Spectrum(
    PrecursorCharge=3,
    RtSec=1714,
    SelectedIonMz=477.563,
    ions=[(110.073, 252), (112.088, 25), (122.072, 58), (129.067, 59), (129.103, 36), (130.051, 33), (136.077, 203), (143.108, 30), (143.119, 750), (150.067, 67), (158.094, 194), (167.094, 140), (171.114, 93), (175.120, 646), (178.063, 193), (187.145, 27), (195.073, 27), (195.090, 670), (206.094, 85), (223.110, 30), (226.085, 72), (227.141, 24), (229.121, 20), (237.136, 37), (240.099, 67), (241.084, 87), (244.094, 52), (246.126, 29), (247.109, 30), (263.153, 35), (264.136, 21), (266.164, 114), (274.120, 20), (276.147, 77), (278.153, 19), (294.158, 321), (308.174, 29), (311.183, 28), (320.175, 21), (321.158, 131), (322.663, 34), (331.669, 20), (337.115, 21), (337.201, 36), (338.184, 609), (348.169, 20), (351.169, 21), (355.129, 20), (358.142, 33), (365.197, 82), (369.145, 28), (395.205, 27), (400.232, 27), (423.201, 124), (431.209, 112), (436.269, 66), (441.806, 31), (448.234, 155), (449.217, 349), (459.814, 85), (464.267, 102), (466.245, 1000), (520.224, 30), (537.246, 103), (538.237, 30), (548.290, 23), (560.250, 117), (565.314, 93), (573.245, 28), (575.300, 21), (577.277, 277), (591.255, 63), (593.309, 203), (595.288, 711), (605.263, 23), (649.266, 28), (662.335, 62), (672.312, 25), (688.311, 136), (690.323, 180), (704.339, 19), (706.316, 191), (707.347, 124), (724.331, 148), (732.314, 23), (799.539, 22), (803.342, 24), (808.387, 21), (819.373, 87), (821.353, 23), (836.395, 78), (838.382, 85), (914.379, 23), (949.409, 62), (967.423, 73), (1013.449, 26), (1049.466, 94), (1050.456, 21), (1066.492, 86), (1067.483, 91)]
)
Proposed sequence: GLGHVENEEQYR (0.99)
Calculated monoisotopic mass: 1429.6586 Da; Cleavages seen: 9 of 11; Protein match: Arf-GAP with SH3 domain, ANK repeat and PH domain-containing protein 3 (ASAP3, Q8TDY4); Precursor neutral mass: 1429.667 Da; Order not shown by the fragments: G1-L2, G3-H4
Marked peaks:
y(1): 175.120
y(2): 338.184
y(3): 466.245
y(4): 595.288
y(5): 724.331
y(6): 838.382
y(7): 967.423
y(8): 1066.492
b(2): 171.114
b(4): 365.197
b(5): 464.267
b(6): 593.309
b(7): 707.347
b(8): 836.395
y(1)-NH3: 158.094
y(2)-H2O: 320.175
y(2)-NH3: 321.158
y(3)-H2O: 448.234
y(3)-NH3: 449.217
y(4)-H2O: 577.277
y(5)-H2O: 706.316
y(6)-NH3: 821.353
y(7)-H2O: 949.409
y(8)-NH3: 1049.466
b(6)-H2O: 575.300
b(7)-NH3: 690.323
b(8)-NH3: 819.373
a(2): 143.119
a(4): 337.201
a(5): 436.269
a(6): 565.314
internal GH-CO: 167.094
internal GH: 195.090
internal EN-H2O: 226.085
internal VE: 229.121
internal HV: 237.136
internal EN: 244.094
internal GHV: 294.158
internal LGH: 308.174
internal GHVE: 423.201
H immonium: 110.073
R-NH3 immonium: 112.088
Y immonium: 136.077

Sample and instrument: The sample was prepared from Homo sapiens. MS/MS fragmentation: HCD.